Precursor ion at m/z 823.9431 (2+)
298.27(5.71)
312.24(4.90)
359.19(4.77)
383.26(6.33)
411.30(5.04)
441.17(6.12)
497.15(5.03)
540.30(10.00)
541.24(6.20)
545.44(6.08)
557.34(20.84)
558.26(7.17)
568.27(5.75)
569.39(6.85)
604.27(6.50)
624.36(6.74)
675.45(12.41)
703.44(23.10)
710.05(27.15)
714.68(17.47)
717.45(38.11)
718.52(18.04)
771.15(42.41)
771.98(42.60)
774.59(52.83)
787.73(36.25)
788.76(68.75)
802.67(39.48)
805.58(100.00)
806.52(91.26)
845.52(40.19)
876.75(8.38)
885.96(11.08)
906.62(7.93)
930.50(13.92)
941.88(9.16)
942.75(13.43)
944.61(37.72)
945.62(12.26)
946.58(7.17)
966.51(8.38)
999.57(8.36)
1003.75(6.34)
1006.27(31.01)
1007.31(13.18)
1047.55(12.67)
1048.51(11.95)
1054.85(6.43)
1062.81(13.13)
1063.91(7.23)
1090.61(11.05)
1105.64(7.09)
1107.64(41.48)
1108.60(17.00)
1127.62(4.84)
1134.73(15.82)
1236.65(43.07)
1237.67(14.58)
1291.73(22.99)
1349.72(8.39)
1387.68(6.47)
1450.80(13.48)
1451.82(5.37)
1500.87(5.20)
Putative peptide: VPTIEYVQC[+57.0215]PTVIK
Chance of being right: 0.99
PTMs: carbamidomethylation on C9; Elemental formula: C75H123N17O22S; Error: -2.0 ppm; Share of listed intensity explained: 43%; Bond coverage: 12 of 13; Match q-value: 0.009; Protein match: Actin-like protein ARP9 (ARP9, Q05123); Location: 395-408; Specificity: one end was not made by the enzyme
Fragment matches: 359.19 -> y3; 557.34 -> y5; 717.45 -> y6; 845.52 -> y7; 944.61 -> y8; 1107.64 -> y9; 1236.65 -> y10; 1349.72 -> y11; 1450.80 -> y12; 774.59 -> y13^2; 298.27 -> b3; 411.30 -> b4; 540.30 -> b5; 703.44 -> b6; 802.67 -> b7; 930.50 -> b8; 1090.61 -> b9; 1387.68 -> b12; 1500.87 -> b13; 545.44 -> y9-H2O^2; 383.26 -> a4; 675.45 -> a6 or y11^2; 558.26 -> y5+i; 718.52 -> y6+i; 945.62 -> y8+i; 1108.60 -> y9+i; 1237.67 -> y10+i; 1451.82 -> y12+i

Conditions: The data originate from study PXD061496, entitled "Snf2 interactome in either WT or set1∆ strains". The sample originates from Saccharomyces cerevisiae. Recorded for this sample: material: Snf2-GFP affinity purification; extract: GFP nanobody pull-down, in-gel trypsin digest. The protein sample was treated with trypsin for digestion. The instrument used was Orbitrap Fusion. Expect fragment mass errors of up to 0.5 m/z.